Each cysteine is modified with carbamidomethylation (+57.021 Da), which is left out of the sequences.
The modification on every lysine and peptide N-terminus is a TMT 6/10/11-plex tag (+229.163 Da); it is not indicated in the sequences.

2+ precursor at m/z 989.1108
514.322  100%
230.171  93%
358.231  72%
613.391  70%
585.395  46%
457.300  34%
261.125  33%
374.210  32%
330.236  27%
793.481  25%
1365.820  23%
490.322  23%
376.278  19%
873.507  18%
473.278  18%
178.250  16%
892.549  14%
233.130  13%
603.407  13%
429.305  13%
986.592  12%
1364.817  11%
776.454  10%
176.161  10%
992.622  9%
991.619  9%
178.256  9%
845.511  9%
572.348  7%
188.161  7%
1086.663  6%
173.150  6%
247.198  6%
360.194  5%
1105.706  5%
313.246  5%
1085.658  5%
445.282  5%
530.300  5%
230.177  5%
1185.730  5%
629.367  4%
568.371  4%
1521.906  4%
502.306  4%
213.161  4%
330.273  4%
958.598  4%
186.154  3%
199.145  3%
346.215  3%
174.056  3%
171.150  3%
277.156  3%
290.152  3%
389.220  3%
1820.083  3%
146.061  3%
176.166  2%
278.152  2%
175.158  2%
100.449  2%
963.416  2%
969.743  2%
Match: QVGVPYIVVW[Trp->Kynurenin]LNK [fairly confident]
Chemical formula: C89[13C]8H155N19[15N]2O22; Calculated mass: 1976.1865 Da; Precursor mass error: +10.4 ppm; Share of listed intensity explained: 84%; Backbone bonds with an ion: 11 of 12; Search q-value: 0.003; Organism: Desulfitobacterium hafniense; Neutral mass: 1976.207 Da; Residues whose order the peaks leave open: P5-Y6
Peak annotations: y1 376.278, y2 490.322, y3 603.407, y4 793.481, y5 892.549, y6 991.619, y9 1364.817, b1 358.231, b2 457.300, b3 514.322, b4 613.391, b6 873.507, b7 986.592, b8 1085.658, y3-H2O 585.395, y4-NH3 776.454, a1 330.236, a2 429.305, a6 845.511, a7 958.598, VV-CO internal 171.150, VV internal 199.145, IV internal 213.161, PY-CO internal 233.130, PY internal 261.125, YI internal 277.156, VW[Trp->Kynurenin] internal 290.152, VPY internal 360.194, PYI internal 374.210, VVW[Trp->Kynurenin] internal 389.220, VPYI internal 473.278, IVVW[Trp->Kynurenin] internal 502.306, PYIVV internal 572.348, tag ion 230.171, y6 isotope 992.622, b8 isotope 1086.663

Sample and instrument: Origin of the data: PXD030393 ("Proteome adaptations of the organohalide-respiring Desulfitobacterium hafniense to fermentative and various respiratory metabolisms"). This sample is of Desulfitobacterium hafniense DCB-2 origin. Sample details: strain: DCB-2; material: cells; extract: OFF-Gel peptide fraction; fraction: 12. Enzyme: trypsin. Recorded with HCD fragmentation (instrument: Orbitrap Fusion Lumos).